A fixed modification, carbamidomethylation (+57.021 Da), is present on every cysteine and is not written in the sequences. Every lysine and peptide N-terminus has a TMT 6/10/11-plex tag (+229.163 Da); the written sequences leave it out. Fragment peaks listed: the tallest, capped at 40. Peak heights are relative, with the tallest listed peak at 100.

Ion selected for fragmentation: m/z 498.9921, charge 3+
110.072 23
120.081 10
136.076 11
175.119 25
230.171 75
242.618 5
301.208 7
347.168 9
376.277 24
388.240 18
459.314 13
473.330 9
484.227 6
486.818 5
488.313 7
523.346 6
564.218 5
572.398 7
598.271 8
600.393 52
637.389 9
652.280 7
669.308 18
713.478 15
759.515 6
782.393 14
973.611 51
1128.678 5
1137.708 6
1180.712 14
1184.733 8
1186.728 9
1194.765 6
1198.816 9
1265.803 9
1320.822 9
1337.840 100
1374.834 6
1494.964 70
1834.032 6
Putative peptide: ATKVNFK
Chance of being right: 0.90
Share of listed intensity explained: 31%
Bond coverage: 5 of 6
Source protein: Pre-mRNA-splicing factor SYF1 (XAB2, Q9HCS7)
Organism: Homo sapiens
Marked peaks: 120.081: immonium F; 230.171: cleaved tag; 301.208: b1; 376.277: y1; 486.818: b5^2; 523.346: y2; 637.389: y3; 759.515: b3; 1194.765: y6; 1494.964: p

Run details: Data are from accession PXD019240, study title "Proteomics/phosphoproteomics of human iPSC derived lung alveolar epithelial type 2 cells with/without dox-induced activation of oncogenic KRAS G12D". Organism: Homo sapiens. Recorded for this sample: strain: iPSC line with NKX2-1 GFP and SFTPC tdTomato reporters; material: iPSC-derived alveolar epithelial type 2 cells; genotype: doxycycline-inducible KRAS G12D in AAVS1; extract: whole proteome; tmt mix: doxycycline vs vehicle. The peptides result from digestion with trypsin. MS/MS acquired on Q Exactive HF-X. The software merged each recognised isotope cluster into one peak at charge 1.